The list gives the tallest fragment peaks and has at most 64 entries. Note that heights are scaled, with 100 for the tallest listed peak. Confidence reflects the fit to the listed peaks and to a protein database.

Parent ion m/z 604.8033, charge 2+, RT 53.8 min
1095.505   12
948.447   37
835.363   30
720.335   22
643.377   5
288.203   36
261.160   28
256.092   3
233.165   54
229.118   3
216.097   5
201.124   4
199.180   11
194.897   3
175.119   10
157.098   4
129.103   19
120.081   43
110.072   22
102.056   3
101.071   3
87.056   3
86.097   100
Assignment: IFLDAMDDLR (99%)
Error: +1.1 ppm | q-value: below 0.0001 | Protein match: DUF1353 domain-containing protein (CCNA_00582, A0A0H3C5T5) | Residues: 111-120 | Protein's organism: Caulobacter vibrioides | Precursor neutral mass: 1207.592 Da
Fragment matches: 86.097 immonium L/I, 233.165 a(2)+, 120.081 immonium F, 948.447 y(8)+, 288.203 y(2)+, 835.363 y(7)+, 261.160 b(2)+, 720.335 y(6)+, 1095.505 y(9)+, 175.119 y(1)+, 201.124 int LD-CO, 229.118 int LD

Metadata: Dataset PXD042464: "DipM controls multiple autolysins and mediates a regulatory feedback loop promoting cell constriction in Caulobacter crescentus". Sample organism: Caulobacter vibrioides. Conditions of this sample: strain: NA1000 derivative; material: cells; extract: anti-FLAG co-immunoprecipitation after formaldehyde crosslinking. Digestion: trypsin. Fragmentation was carried out by HCD, with Q Exactive Plus as the instrument.